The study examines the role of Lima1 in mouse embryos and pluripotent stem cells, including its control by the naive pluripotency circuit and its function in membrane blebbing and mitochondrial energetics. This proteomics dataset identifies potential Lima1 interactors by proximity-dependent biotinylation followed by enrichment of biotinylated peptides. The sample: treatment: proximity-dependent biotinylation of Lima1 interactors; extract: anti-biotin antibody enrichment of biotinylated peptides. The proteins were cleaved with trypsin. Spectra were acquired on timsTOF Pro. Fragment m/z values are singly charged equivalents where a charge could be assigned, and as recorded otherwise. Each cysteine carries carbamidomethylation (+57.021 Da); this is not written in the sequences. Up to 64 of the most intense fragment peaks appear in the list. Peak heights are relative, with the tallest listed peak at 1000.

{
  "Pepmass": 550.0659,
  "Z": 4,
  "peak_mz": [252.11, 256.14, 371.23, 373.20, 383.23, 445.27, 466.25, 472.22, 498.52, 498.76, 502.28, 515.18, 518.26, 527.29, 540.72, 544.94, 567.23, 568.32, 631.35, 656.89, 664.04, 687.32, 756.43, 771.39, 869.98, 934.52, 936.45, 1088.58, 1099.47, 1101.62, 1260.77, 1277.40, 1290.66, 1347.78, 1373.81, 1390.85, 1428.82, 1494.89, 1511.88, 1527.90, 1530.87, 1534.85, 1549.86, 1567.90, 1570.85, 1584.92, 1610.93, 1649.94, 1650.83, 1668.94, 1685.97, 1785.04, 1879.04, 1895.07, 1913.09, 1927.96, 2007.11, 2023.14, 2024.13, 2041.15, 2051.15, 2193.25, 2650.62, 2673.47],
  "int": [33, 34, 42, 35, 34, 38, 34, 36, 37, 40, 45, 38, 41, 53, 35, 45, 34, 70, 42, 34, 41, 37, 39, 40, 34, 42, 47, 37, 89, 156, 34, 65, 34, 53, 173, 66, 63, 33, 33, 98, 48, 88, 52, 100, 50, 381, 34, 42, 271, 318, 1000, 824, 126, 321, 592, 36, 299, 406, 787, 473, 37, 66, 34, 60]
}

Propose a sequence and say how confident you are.
- GVQQVTGHGGLRGLLRVFFR [99%]

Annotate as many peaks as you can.
1685.97 [y15], 1785.04 [y16], 2024.13 [y18-NH3], 1913.09 [y17], 2041.15 [y18], 2023.14 [b19], 1584.92 [y14], 1895.07 [y17-H2O], 1668.94 [y15-NH3], 1373.81 [y12-NH3], 1567.90 [y14-NH3], 1527.90 [y13], 568.32 [y4], 1390.85 [y12], 445.27 [y11+++], 252.11 [int(GHG)]